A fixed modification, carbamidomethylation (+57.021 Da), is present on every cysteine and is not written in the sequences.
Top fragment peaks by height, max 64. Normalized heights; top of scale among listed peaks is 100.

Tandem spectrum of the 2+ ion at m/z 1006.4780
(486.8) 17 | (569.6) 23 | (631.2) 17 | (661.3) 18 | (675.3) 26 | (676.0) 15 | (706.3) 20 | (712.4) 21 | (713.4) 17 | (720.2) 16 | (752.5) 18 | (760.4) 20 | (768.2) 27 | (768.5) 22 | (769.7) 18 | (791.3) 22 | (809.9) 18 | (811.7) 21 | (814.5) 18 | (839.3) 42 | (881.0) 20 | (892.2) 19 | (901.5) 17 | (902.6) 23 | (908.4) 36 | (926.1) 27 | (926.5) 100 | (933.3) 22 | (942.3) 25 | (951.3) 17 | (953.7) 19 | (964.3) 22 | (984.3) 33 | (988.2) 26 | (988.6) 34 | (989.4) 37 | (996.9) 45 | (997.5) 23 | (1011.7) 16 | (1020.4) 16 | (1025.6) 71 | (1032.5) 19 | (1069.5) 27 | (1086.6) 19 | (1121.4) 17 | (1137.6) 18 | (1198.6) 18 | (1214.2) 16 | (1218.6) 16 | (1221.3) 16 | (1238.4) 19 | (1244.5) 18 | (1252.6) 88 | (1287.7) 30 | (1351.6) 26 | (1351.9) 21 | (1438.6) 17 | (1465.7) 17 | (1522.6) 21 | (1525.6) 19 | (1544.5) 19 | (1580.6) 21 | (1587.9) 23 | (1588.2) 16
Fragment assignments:
- b7, 661.3
- b8, 760.4
- y7, 768.2
- y8, 839.3
- y9-H2O, 908.4
- y9, 926.5
- precursor-H2O^2, 997.5
- y10, 1025.6
- b11-NH3, 1069.5
- b11, 1086.6
- b13, 1244.5
- y12, 1252.6
- y13, 1351.6
- y14, 1438.6
- y15, 1525.6
Proposed peptides:
  LSQSASSVNLVSASCDSTAK, 90%
Monoisotopic mass: 2010.9528 Da | Precursor error: -5.6 ppm | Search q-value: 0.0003 | Source protein: Pre-mRNA processing factor 4 (PRP4)-like domain-containing protein (AB1Y20_019337, A0AB34JU43) | Taxon: Prymnesium parvum

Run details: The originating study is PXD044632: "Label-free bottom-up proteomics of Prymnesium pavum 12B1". The sample was taken from Prymnesium parvum. Experimental condition: strain: 12B1; material: lyophilized cell pellet; extract: tryptic peptides (urea/SDS lysate). Enzymatic digestion was performed using trypsin. These are CID spectra acquired on Orbitrap Fusion. Fragment tolerance: 0.5 m/z.